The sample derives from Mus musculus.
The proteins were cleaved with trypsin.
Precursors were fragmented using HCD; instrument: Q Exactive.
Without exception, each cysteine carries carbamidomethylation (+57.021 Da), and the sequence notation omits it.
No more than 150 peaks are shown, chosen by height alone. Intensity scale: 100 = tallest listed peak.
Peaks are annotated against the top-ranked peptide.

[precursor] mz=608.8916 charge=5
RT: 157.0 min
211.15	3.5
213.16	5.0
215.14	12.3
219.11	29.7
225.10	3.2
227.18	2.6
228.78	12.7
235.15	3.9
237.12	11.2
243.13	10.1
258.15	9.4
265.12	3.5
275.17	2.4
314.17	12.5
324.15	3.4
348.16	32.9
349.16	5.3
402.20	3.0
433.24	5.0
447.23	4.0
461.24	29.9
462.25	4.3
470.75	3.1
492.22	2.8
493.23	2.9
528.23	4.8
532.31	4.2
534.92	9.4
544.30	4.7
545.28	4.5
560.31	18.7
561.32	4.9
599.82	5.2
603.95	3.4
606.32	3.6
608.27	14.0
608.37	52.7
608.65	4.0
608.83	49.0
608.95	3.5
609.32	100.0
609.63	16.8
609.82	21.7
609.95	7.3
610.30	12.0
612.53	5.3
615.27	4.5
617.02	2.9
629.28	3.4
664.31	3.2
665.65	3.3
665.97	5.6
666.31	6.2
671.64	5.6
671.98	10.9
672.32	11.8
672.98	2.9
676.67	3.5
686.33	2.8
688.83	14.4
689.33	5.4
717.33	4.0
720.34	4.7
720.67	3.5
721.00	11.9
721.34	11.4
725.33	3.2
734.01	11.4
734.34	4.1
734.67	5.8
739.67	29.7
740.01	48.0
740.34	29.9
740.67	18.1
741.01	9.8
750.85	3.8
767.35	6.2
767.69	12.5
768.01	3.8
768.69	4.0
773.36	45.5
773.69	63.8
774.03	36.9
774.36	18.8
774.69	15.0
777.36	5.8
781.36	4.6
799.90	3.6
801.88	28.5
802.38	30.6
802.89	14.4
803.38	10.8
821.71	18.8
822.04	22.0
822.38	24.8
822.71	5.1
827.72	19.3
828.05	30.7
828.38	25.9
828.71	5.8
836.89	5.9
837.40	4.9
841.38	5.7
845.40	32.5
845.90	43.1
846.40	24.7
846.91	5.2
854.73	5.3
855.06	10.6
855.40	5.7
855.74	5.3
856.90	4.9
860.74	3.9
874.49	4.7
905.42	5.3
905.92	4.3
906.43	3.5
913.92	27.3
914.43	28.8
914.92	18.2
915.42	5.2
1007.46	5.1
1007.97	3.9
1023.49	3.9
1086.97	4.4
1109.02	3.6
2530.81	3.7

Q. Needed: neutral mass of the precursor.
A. 3039.422 Da. Working: subtract the proton mass 1.00728 from the m/z, then multiply by 5.

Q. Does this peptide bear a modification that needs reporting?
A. No, nothing to report.

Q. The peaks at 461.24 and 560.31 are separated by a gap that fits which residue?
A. The step is 99.07; valine (V) has residue mass 99.07 and matches it.

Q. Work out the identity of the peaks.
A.
275.17 → y2 +QK
470.75 → y7++
314.17 → y7+++
544.30 → y8++ +F
688.83 → y10++ +CE
801.88 → y12++ +PE
534.92 → y12+++
845.40 → y13++ +S
913.92 → y14++ +H
671.64 → y15+++ +W
1109.02 → y17++ +GF
739.67 → y17+++
773.36 → y18+++ +T
827.72 → y19+++ +Y
860.74 → y20+++ +V
219.11 → b2 +FA
348.16 → b3 +E
461.24 → b4 +L
560.31 → b5 +V
258.15 → y2-NH3
462.25 → y7-NH3++
599.82 → y9-H2O++
836.89 → y13-NH3++
905.42 → y14-NH3++
433.24 → a4
532.31 → a5
213.16 → int. LV
215.14 → int. EL-CO
225.10 → int. HS
237.12 → int. YT-CO
243.13 → int. EL
265.12 → int. YT
324.15 → int. WH
528.23 → int. GFWH
349.16 → b3 M+1
561.32 → b5 M+1
671.98 → y15+++ M+1
689.33 → y10++ M+1
740.01 → y17+++ M+1
773.69 → y18+++ M+1
774.03 → y18+++ M+2
774.36 → y18+++ M+3
802.38 → y12++ M+1
802.89 → y12++ M+2
803.38 → y12++ M+3
828.05 → y19+++ M+1
828.38 → y19+++ M+2
828.71 → y19+++ M+3
837.40 → y13-NH3++ M+1
845.90 → y13++ M+1
846.40 → y13++ M+2
846.91 → y13++ M+3
905.92 → y14-NH3++ M+1
906.43 → y14-NH3++ M+2
914.43 → y14++ M+1
914.92 → y14++ M+2
915.42 → y14++ M+3

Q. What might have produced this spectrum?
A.
* FAELVYTGFWHSPECEFVRHCIQK 99%

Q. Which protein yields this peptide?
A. Argininosuccinate synthase (Ass1, P16460), residues 317 to 340.

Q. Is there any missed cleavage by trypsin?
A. Total missed: 1 (after R19).

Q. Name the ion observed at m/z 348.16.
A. m/z: 348.16 | Ion: b3 | Description: the first 3 residues (FAE), charge 1+